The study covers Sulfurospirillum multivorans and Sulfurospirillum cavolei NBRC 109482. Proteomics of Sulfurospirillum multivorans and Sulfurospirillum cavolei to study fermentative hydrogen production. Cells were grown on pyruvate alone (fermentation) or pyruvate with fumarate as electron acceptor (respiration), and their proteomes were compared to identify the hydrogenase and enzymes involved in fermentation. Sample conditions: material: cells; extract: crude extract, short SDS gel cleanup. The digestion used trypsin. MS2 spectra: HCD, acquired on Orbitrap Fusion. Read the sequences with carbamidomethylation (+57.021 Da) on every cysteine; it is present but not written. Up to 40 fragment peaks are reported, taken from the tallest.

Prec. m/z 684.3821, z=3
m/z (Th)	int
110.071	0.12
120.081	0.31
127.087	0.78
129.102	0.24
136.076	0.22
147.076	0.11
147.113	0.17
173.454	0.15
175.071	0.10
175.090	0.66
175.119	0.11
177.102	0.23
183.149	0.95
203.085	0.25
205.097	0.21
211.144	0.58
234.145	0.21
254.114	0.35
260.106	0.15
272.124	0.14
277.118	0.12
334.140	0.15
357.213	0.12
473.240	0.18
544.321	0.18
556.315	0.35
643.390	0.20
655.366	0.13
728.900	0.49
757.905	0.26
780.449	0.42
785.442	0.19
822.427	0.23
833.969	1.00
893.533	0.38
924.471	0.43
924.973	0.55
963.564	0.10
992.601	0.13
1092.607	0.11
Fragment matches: 175.119 y1, 544.321 y5, 643.390 y6, 780.449 y7, 893.533 y8, 992.601 y9, 655.366 y12++, 728.900 y13++, 785.442 y14++, 833.969 y15++, 175.071 b2, 272.124 b3, 254.114 b3-H2O, 147.076 a2, 473.240 int PLFD, 110.071 imm H, 120.081 imm F
Peptide: SSPLPLFDTTVLHVNAALR (prob. 99%)
Modifications: none
Calculated monoisotopic mass: 2050.1211 Da
Error: +1.6 ppm
Bonds covered: 12 of 18
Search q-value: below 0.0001
Protein match: Aspartate racemase (SMUL_0108, A0AA86AIM2)
Measured neutral mass: 2050.124 Da